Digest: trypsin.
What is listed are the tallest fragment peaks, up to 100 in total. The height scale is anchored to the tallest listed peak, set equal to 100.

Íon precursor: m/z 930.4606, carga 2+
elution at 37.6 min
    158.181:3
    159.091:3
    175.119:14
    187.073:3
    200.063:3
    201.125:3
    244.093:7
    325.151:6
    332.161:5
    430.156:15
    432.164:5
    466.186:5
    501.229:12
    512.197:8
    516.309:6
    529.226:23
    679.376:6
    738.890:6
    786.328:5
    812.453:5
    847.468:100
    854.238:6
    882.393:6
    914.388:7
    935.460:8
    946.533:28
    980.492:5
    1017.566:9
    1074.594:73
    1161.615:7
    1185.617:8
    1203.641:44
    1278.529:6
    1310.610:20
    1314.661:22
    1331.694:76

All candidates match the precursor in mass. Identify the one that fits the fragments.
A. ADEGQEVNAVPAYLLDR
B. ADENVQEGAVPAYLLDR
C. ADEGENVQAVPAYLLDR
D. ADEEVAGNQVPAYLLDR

Answer: B, ADENVQEGAVPAYLLDR. Matched b and y fragment ions: 8 for A, 14 for B, 8 for C and 9 for D.

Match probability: 99%
Assigned peaks: y1 175.119, y4 516.309, y5 679.376, y7 847.468, y8 946.533, y9 1017.566, y10 1074.594, y11 1203.641, y12 1331.694, b2 187.073, b4 430.156, b5 529.226, b7 786.328, b9 914.388, y11-H2O 1185.617, y12-NH3 1314.661, b5-NH3 512.197, a5 501.229, internal EN 244.093, internal PAY 332.161